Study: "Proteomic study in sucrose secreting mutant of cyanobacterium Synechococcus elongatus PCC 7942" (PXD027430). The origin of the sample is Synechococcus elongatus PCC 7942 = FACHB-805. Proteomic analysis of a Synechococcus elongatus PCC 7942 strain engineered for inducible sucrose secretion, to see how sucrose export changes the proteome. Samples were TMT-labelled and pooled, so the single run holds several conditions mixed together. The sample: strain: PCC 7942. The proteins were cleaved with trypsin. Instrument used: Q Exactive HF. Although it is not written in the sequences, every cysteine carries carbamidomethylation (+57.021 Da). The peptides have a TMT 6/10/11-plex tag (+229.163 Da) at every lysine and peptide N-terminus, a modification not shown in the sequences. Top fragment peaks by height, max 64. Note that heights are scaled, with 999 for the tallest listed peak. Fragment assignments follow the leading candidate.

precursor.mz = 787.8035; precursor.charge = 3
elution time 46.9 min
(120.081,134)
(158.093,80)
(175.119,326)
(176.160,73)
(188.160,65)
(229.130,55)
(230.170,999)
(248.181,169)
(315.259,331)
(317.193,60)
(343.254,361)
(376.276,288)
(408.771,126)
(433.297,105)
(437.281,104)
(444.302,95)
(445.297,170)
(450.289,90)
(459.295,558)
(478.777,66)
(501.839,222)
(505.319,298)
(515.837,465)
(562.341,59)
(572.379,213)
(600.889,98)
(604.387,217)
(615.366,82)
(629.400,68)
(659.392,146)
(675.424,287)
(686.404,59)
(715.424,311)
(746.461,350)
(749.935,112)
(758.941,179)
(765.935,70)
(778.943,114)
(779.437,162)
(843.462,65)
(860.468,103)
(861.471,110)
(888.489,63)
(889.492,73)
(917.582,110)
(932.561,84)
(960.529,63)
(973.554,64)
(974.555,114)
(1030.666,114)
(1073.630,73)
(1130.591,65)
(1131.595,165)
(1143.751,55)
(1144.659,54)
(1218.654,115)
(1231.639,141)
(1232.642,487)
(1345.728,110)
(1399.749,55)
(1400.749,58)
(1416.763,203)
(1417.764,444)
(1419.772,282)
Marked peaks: 230.170 intact tag; 459.295 b5(2+); 515.837 b6(2+); 746.461 y5; 715.424 b11(2+); 505.319 y2; 376.276 y1; 675.424 y4; 604.387 y3; 572.379 b7(2+); 758.941 b12(2+); 408.771 b4(2+); 1218.654 y11; 1030.666 b6; 749.935 b12-H2O(2+); 917.582 b5; 600.889 b8(2+); 450.289 b5-H2O(2+); 932.561 y7; 629.400 b9(2+); 1143.751 b7
Candidate: KGATTIIGGGDSVAAVEK (confidence 0.99)
Molecular formula: C95[13C]12H184N23[15N]3O32
Precursor mass error: +0.1 ppm